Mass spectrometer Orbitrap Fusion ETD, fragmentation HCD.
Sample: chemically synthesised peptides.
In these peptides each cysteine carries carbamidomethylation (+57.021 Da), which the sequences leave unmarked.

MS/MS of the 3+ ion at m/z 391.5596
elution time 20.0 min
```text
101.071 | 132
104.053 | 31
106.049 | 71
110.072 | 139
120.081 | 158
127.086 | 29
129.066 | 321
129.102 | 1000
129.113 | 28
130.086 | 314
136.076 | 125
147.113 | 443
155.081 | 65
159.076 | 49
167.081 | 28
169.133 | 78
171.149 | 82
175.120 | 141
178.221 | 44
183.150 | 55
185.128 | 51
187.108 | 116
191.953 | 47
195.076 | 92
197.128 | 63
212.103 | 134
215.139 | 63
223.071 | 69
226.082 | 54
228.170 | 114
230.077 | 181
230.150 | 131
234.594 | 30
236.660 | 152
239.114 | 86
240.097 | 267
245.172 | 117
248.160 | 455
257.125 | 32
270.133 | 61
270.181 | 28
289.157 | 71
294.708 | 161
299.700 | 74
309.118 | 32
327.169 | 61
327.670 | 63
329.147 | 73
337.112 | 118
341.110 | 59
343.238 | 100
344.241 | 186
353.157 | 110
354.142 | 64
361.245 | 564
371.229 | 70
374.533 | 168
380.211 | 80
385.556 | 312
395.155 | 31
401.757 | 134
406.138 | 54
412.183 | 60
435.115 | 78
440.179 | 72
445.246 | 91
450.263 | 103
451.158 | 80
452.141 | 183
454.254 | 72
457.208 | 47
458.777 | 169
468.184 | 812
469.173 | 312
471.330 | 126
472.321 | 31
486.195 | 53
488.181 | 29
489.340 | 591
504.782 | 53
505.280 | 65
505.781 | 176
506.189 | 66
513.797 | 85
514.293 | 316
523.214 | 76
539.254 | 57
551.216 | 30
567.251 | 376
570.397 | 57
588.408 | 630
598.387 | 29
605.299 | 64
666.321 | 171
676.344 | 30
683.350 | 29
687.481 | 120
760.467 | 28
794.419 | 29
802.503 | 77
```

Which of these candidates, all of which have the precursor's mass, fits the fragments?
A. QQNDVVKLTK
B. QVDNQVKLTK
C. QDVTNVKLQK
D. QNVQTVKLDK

Option: A; peptide: QQNDVVKLTK. The number of matched b and y ions is 14 for A, 9 for B, 2 for C and 2 for D.

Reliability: 0.99
Labelled peaks: 129.102 (y1-H2O), 468.184 (b4-H2O), 588.408 (y5), 489.340 (y4), 361.245 (y3), 248.160 (y2), 147.113 (y1), 567.251 (b5-H2O), 514.293 (y9-NH3 2+), 130.086 (y1-NH3), 469.173 (b4-NH3), 385.556 (precursor-H2O 3+), 240.097 (b2-NH3), 344.241 (y6 2+), 230.077 (internal ND), 666.321 (b6-H2O), 458.777 (y8 2+), 294.708 (y5 2+), 236.660 (y4-NH3 2+), 401.757 (y7 2+), 101.071 (a1), 230.150 (y2-H2O), 471.330 (y4-H2O), 687.481 (y6), 245.172 (y4 2+), 228.170 (internal VK), 353.157 (b3-H2O), 450.263 (y8-NH3 2+), 343.238 (y3-H2O), 239.114 (b2-H2O), 802.503 (y7), 329.147 (internal NDV), 454.254 (b8-H2O 2+), 505.280 (b9-H2O 2+ isotope), 354.142 (b3-NH3), 215.139 (internal LT), 197.128 (internal LT-H2O), 570.397 (y5-H2O), 486.195 (b4), 504.782 (b9-H2O 2+), 457.208 (internal QNDV), 257.125 (b2), 794.419 (b7-H2O)